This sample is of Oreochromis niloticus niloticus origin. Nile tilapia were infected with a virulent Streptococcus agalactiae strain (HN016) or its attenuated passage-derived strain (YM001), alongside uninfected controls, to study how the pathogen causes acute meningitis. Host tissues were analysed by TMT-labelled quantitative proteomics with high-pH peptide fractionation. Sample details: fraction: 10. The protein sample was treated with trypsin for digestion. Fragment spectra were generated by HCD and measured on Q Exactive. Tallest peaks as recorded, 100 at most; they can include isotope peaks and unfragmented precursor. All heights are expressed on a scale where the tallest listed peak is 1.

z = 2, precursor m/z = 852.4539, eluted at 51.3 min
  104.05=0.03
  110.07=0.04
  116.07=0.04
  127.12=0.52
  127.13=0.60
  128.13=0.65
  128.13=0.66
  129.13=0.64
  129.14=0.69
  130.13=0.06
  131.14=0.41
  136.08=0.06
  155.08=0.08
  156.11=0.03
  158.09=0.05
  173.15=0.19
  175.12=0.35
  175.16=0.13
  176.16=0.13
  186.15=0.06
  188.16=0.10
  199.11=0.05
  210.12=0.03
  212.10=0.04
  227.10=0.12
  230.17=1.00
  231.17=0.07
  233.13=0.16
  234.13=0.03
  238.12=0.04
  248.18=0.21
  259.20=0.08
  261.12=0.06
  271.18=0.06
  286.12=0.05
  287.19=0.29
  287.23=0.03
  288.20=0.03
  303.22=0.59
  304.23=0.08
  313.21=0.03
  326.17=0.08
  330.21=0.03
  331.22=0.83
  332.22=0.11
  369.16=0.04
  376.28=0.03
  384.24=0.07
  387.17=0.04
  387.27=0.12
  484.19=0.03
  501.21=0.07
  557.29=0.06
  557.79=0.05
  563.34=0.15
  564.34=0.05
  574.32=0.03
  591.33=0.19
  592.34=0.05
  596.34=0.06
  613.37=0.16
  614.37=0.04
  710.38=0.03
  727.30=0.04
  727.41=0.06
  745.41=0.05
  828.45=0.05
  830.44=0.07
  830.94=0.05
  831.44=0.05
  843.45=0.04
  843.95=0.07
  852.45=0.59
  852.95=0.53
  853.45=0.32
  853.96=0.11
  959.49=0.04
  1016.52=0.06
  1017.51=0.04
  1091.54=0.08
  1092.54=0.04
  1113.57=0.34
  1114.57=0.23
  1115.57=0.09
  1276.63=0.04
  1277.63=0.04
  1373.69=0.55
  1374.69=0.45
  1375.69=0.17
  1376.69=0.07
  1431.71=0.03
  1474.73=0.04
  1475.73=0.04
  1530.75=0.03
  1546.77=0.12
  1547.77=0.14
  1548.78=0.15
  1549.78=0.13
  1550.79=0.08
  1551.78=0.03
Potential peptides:
1. (+229.16)-TPYPGMTNPEVIR, 99%
Chemical formula: C73[13C]4H123N18[15N]O22S
Calculated mass: 1702.8915 Da
Precursor error: +1.0 ppm
From protein: Tyrosine-protein kinase (HCK, A0A669DUZ5)
Organism: Oreochromis niloticus
Measured neutral mass: 1702.893 Da
Marked peaks: 104.05 (immonium M), 127.12 (reporter ion), 127.13 (reporter ion), 128.13 (reporter ion), 128.13 (reporter ion), 129.13 (reporter ion), 129.14 (reporter ion), 130.13 (reporter ion), 131.14 (reporter ion), 136.08 (immonium Y), 155.08 (int PG), 158.09 (y1-NH3), 175.12 (y1), 199.11 (int PE-CO), 212.10 (int NP), 227.10 (int PE), 230.17 (whole tag), 231.17 (whole tag isotope), 233.13 (int PY-CO), 234.13 (int PY-CO isotope), 261.12 (int PY), 271.18 (y2-NH3), 286.12 (int PGM), 288.20 (y2), 303.22 (a1), 304.23 (a1 isotope), 326.17 (int PEV), 331.22 (b1), 332.22 (b1 isotope), 387.17 (int PGMT), 387.27 (y3), 501.21 (int PGMTN), 557.29 (y10++), 557.79 (y10++ isotope), 563.34 (a3), 564.34 (a3 isotope), 591.33 (b3), 592.34 (b3 isotope), 596.34 (y5-NH3), 613.37 (y5), 614.37 (y5 isotope), 710.38 (y6-NH3), 727.41 (y6), 745.41 (b5), 828.45 (y7), 843.45 (prec-H2O++), 843.95 (prec-H2O++ isotope), 852.45 (prec++), 852.95 (prec++ isotope), 853.45 (prec++ 2nd isotope), 853.96 (prec++ 3rd isotope), 1016.52 (y9), 1017.51 (y9 isotope), 1091.54 (b8), 1092.54 (b8 isotope), 1113.57 (y10), 1114.57 (y10 isotope), 1115.57 (y10 2nd isotope), 1276.63 (y11), 1277.63 (y11 isotope), 1373.69 (y12), 1374.69 (y12 isotope), 1375.69 (y12 2nd isotope), 1376.69 (y12 3rd isotope)